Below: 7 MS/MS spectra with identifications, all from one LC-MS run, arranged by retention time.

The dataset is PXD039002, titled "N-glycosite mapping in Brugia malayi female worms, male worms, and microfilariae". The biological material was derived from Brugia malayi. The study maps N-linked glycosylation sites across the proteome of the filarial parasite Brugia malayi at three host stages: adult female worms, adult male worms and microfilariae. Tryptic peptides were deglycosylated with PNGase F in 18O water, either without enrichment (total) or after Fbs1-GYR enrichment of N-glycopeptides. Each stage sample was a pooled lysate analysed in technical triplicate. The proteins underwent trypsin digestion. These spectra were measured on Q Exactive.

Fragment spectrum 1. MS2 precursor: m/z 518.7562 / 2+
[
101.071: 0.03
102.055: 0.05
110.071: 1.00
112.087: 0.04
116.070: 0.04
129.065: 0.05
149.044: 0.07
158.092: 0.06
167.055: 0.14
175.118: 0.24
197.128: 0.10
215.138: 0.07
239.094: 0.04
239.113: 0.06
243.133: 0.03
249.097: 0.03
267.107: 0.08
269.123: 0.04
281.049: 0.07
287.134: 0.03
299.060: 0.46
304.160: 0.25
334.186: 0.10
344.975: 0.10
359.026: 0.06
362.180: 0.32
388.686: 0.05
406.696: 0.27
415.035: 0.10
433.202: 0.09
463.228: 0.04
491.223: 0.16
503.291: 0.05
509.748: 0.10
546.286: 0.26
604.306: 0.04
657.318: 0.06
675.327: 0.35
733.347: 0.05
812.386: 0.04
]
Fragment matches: Q immonium at 101.071 | E immonium at 102.055 | H immonium at 110.071 | R-NH3 immonium at 112.087 | y1-NH3 at 158.092 | y1 at 175.118 | a2 at 197.128 | internal EL-CO at 215.138 | internal HE-CO at 239.113 | internal EL at 243.133 | internal HE-H2O at 249.097 | internal HE at 267.107 | y2-NH3 at 287.134 | y2 at 304.160 | a3 at 334.186 | b3 at 362.180 | y6^2 at 406.696 | y3 at 433.202 | a4 at 463.228 | b4 at 491.223 | parent-H2O^2 at 509.748 | y4 at 546.286 | b5 at 604.306 | y5-H2O at 657.318 | y5 at 675.327 | b6 at 733.347 | y6 at 812.386
Peptide call: (-17.03)-QIHELEER (firm)

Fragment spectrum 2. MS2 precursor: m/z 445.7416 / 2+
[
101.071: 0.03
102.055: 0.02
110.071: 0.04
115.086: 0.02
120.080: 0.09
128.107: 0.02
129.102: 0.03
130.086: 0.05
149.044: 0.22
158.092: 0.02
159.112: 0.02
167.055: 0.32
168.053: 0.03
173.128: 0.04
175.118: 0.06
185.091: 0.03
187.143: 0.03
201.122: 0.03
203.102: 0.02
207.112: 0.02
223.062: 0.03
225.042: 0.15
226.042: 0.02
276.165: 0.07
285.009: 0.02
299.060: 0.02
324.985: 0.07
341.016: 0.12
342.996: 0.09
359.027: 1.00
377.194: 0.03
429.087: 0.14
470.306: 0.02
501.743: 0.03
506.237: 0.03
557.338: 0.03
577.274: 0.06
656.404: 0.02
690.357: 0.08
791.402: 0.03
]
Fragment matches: E immonium at 102.055 | y1-NH3 at 158.092 | a2 at 173.128 | y1 at 175.118 | b2 at 201.122 | y3 at 377.194 | y4 at 506.237 | y5 at 577.274 | y6 at 690.357 | y7 at 791.402
Peptide call: VTLAEAMR (good)

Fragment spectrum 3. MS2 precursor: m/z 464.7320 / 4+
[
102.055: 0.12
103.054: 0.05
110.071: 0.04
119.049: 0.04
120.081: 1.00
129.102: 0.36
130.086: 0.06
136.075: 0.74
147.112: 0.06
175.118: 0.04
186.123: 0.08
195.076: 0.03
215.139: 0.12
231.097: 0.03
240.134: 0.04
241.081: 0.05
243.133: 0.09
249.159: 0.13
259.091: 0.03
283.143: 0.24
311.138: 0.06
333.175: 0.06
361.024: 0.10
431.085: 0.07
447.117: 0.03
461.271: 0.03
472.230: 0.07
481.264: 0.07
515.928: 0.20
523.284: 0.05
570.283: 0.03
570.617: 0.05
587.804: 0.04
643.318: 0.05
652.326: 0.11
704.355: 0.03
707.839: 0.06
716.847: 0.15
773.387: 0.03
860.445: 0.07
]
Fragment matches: E immonium at 102.055 | F immonium at 120.081 | y1-H2O at 129.102 | y1-NH3 at 130.086 | Y immonium at 136.075 | y1 at 147.112 | internal GK at 186.123 | internal LE-CO at 215.139 | internal EE-CO at 231.097 | internal EE-H2O at 241.081 | internal LE at 243.133 | internal EE at 259.091 | a2 at 283.143 | b2 at 311.138 | y3 at 333.175 | y4 at 461.271 | y14^3 at 515.928 | y10^2 at 523.284 | y15^3 at 570.283 | y15^3+i at 570.617 | y11^2 at 587.804 | y12-H2O^2 at 643.318 | y12^2 at 652.326 | y6 at 704.355 | y13-H2O^2 at 707.839 | y13^2 at 716.847 | y14^2 at 773.387 | y8 at 860.445
Peptide call: FYLEEEGKGVNEKGEK (firm)

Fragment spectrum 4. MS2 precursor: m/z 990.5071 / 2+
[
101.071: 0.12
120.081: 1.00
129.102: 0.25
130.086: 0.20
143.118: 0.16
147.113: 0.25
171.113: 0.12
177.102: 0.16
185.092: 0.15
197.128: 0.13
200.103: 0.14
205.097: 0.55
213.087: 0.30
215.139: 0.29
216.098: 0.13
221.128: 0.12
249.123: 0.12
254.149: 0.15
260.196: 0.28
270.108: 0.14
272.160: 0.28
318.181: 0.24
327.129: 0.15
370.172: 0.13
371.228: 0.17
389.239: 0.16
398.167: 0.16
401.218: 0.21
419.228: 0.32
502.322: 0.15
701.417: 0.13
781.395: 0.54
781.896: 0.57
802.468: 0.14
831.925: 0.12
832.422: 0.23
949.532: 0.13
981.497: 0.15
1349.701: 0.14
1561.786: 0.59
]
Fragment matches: Q immonium at 101.071 | F immonium at 120.081 | y1-H2O at 129.102 | y1-NH3 at 130.086 | internal GL-CO at 143.118 | y1 at 147.113 | internal GL at 171.113 | a2 at 177.102 | internal PD-CO at 185.092 | internal LT-H2O at 197.128 | internal AQ at 200.103 | b2 at 205.097 | internal PD at 213.087 | internal LT at 215.139 | internal NT at 216.098 | internal TF-CO at 221.128 | internal TF at 249.123 | internal GLT-H2O at 254.149 | y2 at 260.196 | internal PDG at 270.108 | internal GLT at 272.160 | b3 at 318.181 | internal PDGG at 327.129 | y3-H2O at 371.228 | y3 at 389.239 | internal PDGGA at 398.167 | b4-H2O at 401.218 | b4 at 419.228 | y4 at 502.322 | y6 at 701.417 | y15^2 at 781.395 | y15^2+i at 781.896 | y7 at 802.468 | y16^2 at 831.925 | y16^2+i at 832.422 | y8 at 949.532 | parent-H2O^2 at 981.497 | y13 at 1349.701 | y15 at 1561.786
Peptide call: FGLTPDGGANTFTAQLELK (firm)

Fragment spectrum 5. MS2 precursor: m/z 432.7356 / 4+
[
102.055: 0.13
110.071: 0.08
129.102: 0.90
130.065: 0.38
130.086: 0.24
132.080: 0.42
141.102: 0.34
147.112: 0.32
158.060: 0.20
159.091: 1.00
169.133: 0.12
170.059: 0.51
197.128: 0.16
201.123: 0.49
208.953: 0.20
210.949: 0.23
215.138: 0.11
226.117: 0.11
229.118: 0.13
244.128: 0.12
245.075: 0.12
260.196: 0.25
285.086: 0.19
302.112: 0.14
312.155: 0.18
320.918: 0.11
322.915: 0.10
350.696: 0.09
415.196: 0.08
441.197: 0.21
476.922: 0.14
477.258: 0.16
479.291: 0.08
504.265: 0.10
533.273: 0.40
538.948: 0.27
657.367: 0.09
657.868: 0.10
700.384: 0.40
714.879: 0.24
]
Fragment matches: E immonium at 102.055 | y1-H2O at 129.102 | y1-NH3 at 130.086 | y1 at 147.112 | W immonium at 159.091 | y2 at 260.196 | internal PVD at 312.155 | y6^2 at 350.696 | b3 at 415.196 | internal PVDE at 441.197 | y12^3 at 476.922 | y12^3+i at 477.258 | y4 at 504.265 | y13^3 at 538.948 | y11^2 at 657.367 | y11^2+i at 657.868 | y6 at 700.384 | y12^2 at 714.879
Peptide call: IWDLEDKKPVDELK (firm)

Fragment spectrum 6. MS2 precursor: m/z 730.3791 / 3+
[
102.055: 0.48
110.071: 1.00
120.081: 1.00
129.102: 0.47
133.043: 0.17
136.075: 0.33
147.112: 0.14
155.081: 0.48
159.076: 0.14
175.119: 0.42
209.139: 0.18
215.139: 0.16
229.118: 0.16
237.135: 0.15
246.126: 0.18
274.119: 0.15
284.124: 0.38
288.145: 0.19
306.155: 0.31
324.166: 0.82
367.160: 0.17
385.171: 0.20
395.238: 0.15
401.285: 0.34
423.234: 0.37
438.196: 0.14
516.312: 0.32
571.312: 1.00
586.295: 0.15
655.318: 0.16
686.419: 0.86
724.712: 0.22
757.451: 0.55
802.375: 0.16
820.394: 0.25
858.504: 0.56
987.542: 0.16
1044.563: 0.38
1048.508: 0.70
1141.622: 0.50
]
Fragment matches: E immonium at 102.055 | H immonium at 110.071 | F immonium at 120.081 | Y immonium at 136.075 | internal PG at 155.081 | y1 at 175.119 | internal HV-CO at 209.139 | internal VE at 229.118 | internal HV at 237.135 | internal EPG at 284.124 | b3-H2O at 306.155 | b3 at 324.166 | internal PGET at 385.171 | a4 at 395.238 | y3 at 401.285 | b4 at 423.234 | y4 at 516.312 | y11^2 at 571.312 | b5 at 586.295 | b6-H2O at 655.318 | y6 at 686.419 | y7 at 757.451 | b7 at 820.394 | y8 at 858.504 | y9 at 987.542 | y10 at 1044.563 | b9 at 1048.508 | y11 at 1141.622
Peptide call: VSHVYSFVEPGETAGIDIIR (firm)

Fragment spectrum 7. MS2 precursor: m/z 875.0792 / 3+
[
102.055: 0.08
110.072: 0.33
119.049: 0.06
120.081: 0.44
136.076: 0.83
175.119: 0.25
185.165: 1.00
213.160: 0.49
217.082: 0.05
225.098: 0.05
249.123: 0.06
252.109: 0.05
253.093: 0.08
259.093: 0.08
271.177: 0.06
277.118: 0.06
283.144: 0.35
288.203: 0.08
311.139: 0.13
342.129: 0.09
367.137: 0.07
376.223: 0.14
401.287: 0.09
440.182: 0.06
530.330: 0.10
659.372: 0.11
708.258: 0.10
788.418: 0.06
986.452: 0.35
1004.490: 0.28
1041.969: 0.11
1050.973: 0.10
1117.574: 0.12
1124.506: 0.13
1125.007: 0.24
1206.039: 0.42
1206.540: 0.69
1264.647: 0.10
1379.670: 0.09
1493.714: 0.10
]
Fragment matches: E immonium at 102.055 | H immonium at 110.072 | F immonium at 120.081 | Y immonium at 136.076 | y1 at 175.119 | a2 at 185.165 | b2 at 213.160 | internal ES at 217.082 | internal DH-CO at 225.098 | internal FE-CO at 249.123 | internal HN at 252.109 | internal DH at 253.093 | internal EE at 259.093 | y2-NH3 at 271.177 | internal FE at 277.118 | internal YF-CO at 283.144 | y2 at 288.203 | internal YF at 311.139 | internal PED at 342.129 | internal DHN at 367.137 | b3 at 376.223 | y3 at 401.287 | internal YFE at 440.182 | y4 at 530.330 | y5 at 659.372 | internal PEDHND at 708.258 | y6 at 788.418 | y16^2 at 986.452 | y8 at 1004.490 | y17-H2O^2 at 1041.969 | y17^2 at 1050.973 | y9 at 1117.574 | y18^2 at 1124.506 | y18^2+i at 1125.007 | y19^2 at 1206.039 | y19^2+i at 1206.540 | y10 at 1264.647 | y11 at 1379.670 | y12 at 1493.714
Peptide call: LVYFEPEDHNDFIESEEEILR (firm)